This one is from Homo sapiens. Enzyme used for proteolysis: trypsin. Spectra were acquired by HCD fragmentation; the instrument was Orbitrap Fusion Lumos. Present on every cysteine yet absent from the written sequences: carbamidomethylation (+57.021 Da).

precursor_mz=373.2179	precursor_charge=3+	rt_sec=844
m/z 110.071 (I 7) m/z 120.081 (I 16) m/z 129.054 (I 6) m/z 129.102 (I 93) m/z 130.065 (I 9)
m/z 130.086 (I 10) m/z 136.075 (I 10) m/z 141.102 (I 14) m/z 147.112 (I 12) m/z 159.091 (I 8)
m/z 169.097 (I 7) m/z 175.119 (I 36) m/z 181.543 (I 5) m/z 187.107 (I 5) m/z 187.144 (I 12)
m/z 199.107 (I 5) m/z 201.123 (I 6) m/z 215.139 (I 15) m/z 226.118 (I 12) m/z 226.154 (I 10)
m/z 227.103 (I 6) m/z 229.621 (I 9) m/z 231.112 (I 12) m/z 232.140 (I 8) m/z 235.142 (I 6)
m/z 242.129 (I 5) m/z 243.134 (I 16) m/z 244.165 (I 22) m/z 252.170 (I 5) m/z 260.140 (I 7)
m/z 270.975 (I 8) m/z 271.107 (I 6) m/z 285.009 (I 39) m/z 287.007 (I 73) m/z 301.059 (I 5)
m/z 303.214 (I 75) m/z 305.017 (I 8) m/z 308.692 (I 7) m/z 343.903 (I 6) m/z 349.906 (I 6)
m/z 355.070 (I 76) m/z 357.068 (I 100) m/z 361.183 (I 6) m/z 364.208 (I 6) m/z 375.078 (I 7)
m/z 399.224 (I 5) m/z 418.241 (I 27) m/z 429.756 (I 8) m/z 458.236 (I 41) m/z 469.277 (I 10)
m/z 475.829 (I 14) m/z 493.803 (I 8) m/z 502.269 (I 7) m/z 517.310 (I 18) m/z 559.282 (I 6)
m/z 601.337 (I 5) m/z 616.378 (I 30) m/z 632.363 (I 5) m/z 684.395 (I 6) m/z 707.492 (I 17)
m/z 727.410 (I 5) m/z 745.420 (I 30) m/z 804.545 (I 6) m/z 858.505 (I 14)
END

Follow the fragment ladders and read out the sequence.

The neutral mass is 1116.632 Da for the 3+ precursor at m/z 373.2179.

The y series is read from the C-terminus and starts from water plus a proton (19.018):
y1 175.119: +156.101 = R
y2 303.214: +128.095 = K
y3 418.241: +115.027 = D
y4 517.310: +99.069 = V
y5 616.378: +99.068 = V
y6 745.420: +129.042 = E
y7 858.505: +113.085 = L/I
Delta (MH+ - last y): 259.13 = possibly K + M (order not shown)

Starting from a proton (1.007), the b series reads from the N-terminus:
b2 260.140: +259.133 = possibly K + M (order not shown)
b4 502.269: +242.129 = possibly E + L/I, or K + N (order not shown)
b5 601.337: +99.068 = V

That gives <gap 259.133>LEVVDKR; these steps do not settle the rest. Any L could be I.

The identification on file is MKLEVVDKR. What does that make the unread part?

The gap of 259.133 is MK, calculated 259.135.
Total: 1116.633 Da calculated, 1116.632 Da from the precursor.

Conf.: high, 99%
Peak assignments:
  175.12 y1
  303.21 y2
  418.24 y3
  517.31 y4
  616.38 y5
  308.69 y5++
  745.42 y6
  858.51 y7
  429.76 y7++
  493.80 y8++
  260.14 b2
  502.27 b4
  601.34 b5
  727.41 y6-H2O
  364.21 y6-H2O++
  242.13 b2-H2O